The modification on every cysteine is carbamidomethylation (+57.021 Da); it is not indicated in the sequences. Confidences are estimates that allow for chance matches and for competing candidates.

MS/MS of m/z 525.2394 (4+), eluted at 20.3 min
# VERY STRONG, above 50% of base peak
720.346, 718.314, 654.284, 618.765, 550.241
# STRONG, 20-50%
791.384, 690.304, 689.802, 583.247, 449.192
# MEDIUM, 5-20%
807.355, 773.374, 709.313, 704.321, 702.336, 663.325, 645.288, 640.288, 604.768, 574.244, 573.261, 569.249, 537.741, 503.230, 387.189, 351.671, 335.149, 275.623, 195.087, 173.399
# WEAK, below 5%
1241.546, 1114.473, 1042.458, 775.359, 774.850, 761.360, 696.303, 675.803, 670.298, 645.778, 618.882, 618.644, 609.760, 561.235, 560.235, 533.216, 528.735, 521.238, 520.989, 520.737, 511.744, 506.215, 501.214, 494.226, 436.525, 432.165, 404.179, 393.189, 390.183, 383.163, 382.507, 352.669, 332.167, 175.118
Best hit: HGPTYGGHPTCAAAGLTNCR [0.99]
PTMs: only the fixed ones; Formula: C86H132N30O28S2; Monoisotopic mass: 2096.9269 Da; Precursor error: +0.8 ppm; Matched intensity: 84%; Cleavages seen: 14 of 19; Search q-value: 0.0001; Protein's organism: Ferrimicrobium acidiphilum; Measured neutral mass: 2096.928 Da; Order not fixed by the main ion series: H1-G2, P3-T4, Y5-G7, P9-T10
Matched peaks: 175.118 is y1+; 195.087 is b2+; 275.623 is y4++; 332.167 is y5++; 335.149 is y2+; 351.671 is y6-H2O++; 387.189 is y7-H2O++; 393.189 is b4+; 404.179 is b8++; 432.165 is y3-NH3+; 436.525 is b13+++; 449.192 is y3+; 494.226 is b10-H2O++; 501.214 is int PTCAA; 503.230 is b10++; 520.737 is precursor-H2O++++; 520.989 is precursor-NH3++++; 521.238 is precursor-NH3++++ 13C; 533.216 is y4-NH3+; 550.241 is y4+; 574.244 is b11-H2O++; 583.247 is b11++; 609.760 is b12-H2O++; 618.765 is b12++; 654.284 is b13++; 663.325 is y5+; 670.298 is b7+; 689.802 is b14++; 690.304 is b14++ 13C; 702.336 is y6-H2O+; 709.313 is b15-H2O++; 718.314 is b15++; 720.346 is y6+; 773.374 is y7-H2O+; 774.850 is b16++; 791.384 is y7+; 807.355 is b8+

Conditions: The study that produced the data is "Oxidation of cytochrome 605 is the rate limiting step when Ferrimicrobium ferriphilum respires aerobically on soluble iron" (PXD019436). Derived from Ferrimicrobium acidiphilum DSM 19497. Cleaved with trypsin. Recorded with HCD fragmentation (instrument: Orbitrap Fusion).